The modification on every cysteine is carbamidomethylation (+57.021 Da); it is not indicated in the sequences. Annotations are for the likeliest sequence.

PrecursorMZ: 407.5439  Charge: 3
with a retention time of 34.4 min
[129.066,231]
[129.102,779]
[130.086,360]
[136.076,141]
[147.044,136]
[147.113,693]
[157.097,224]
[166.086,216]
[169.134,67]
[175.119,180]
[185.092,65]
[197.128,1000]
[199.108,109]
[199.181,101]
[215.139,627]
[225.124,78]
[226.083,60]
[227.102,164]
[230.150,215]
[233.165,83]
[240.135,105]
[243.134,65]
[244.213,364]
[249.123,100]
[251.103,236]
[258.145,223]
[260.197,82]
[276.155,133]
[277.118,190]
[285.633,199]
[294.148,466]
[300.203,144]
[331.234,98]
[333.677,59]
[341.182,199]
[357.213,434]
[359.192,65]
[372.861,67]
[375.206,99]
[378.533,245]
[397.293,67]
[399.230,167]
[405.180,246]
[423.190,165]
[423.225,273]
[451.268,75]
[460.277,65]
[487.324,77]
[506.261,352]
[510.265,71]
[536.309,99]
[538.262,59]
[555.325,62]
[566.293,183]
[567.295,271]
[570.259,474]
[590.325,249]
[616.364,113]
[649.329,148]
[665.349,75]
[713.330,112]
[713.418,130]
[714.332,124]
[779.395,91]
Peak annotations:
| m/z | ion |
|---|---|
| 147.113 | y1 |
| 276.155 | y2 |
| 423.225 | y3 |
| 536.309 | y4 |
| 665.349 | y5 |
| 779.395 | y6 |
| 567.295 | y9^2+ |
| 378.533 | y9^3+ |
| 185.092 | b2 |
| 129.102 | y1-H2O |
| 130.086 | y1-NH3 |
| 258.145 | y2-H2O |
| 538.262 | b5-H2O |
| 157.097 | a2 |
Candidate: SPEKNELFEK (prob. 99%)
Chemical formula: C54H85N13O19; Theoretical neutral mass: 1219.6085 Da; Error: +1.1 ppm; Share of listed intensity explained: 28%; Backbone bonds with an ion: 8 of 9; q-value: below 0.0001; Organism: Entamoeba histolytica

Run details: Organism(s): Entamoeba histolytica HM-1:IMSS. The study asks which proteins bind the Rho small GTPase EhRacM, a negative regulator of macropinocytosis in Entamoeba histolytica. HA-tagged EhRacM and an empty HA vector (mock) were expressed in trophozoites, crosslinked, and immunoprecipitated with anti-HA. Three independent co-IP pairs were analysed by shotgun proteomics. Conditions of this sample: strain: HM-1:IMSS; material: trophozoites; genotype: HA-EhRacM overexpression; treatment: DSP crosslinking; medium: BIS medium; extract: anti-HA co-immunoprecipitation eluate. Digestion protease: trypsin. Instrument of acquisition: Orbitrap Fusion Lumos.